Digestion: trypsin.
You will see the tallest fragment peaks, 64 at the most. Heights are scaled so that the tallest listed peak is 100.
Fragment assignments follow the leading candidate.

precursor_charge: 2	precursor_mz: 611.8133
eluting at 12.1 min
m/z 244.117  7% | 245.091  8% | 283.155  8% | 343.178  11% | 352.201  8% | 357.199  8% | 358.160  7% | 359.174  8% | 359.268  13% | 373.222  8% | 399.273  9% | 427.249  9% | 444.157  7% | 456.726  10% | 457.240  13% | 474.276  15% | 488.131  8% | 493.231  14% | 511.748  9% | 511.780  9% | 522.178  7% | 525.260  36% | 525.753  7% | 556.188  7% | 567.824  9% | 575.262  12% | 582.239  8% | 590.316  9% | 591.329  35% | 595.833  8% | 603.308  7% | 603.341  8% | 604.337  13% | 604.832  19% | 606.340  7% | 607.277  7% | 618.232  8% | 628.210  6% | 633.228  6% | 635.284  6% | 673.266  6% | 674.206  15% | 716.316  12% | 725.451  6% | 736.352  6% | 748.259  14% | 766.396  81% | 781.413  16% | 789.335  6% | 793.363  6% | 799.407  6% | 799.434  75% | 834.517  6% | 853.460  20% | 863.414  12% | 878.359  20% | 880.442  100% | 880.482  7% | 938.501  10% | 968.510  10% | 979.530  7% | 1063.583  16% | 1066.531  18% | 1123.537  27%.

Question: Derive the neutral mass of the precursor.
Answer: Take the m/z, subtract 1.00728, multiply what remains by 2, and you get 1221.612 Da.

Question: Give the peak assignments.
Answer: {"b3": 343.18, "int DEL": 358.16, "y3": 359.27, "y8-NH3++": 525.26, "y5": 603.34, "y6": 766.40, "y7-NH3": 863.41, "y7": 880.44, "y8": 1066.53, "y9": 1123.54}

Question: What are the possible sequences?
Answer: VGWNYDELVK
Confidence: 99%
Other contenders: none close

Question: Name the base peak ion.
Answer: You are looking at y7 at m/z 880.442, which corresponds to the last 7 residues (NYDELVK), charge 1+.